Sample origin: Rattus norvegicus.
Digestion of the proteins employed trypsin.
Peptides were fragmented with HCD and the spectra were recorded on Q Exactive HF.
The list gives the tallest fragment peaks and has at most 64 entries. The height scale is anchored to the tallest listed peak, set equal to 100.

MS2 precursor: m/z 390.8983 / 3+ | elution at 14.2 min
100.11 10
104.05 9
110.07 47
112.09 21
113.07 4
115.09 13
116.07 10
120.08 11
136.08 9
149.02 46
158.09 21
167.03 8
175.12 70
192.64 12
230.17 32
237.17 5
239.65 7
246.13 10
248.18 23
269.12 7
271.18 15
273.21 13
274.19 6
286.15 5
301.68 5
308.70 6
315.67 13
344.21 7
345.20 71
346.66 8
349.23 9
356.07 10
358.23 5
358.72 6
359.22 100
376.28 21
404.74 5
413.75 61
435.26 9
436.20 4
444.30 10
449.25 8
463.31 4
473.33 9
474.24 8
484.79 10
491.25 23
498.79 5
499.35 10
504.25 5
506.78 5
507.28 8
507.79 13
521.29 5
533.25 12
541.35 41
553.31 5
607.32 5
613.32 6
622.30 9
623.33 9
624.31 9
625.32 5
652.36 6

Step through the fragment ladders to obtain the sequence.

Neutral precursor mass: 1169.673 Da, from m/z 390.8983 at charge 3+.

y series, read from the C-terminus, beginning at water plus a proton (19.018):
y1 175.12: +156.10 = R
y2 274.19: +99.07 = V
y 541.35: +267.16 = a gap, not read here
How far from the last y ion to MH+? 629.33 = a gap, not read here

b series (read from the N-terminus; start 1.007, a proton):
b1 345.20: +344.19 = D with the terminal +229.16
b2 474.24: +129.04 = possibly E

Joining the ladders at b 474.24 and y 541.35: 156.10 = R

These singly charged ions give only part of the sequence: (tmt)-D{129.04}R{267.16}VR.

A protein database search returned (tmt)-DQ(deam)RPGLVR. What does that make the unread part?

129.04: Q(deam), 129.043 by calculation
267.16: PGL, 267.158 by calculation
Total: 1169.672 Da calculated, 1169.673 Da from the precursor.

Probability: 0.99
Assigned peaks: 112.09 [imm(R-NH3)], 158.09 [y1-NH3], 175.12 [y1], 230.17 [cleaved tag], 271.18 [y5(2+)], 274.19 [y2], 315.67 [b3(2+)], 345.20 [b1], 349.23 [y6(2+)], 413.75 [y7(2+)], 449.25 [b6(2+)], 474.24 [b2], 498.79 [b7(2+)], 541.35 [y5], 613.32 [b3-NH3]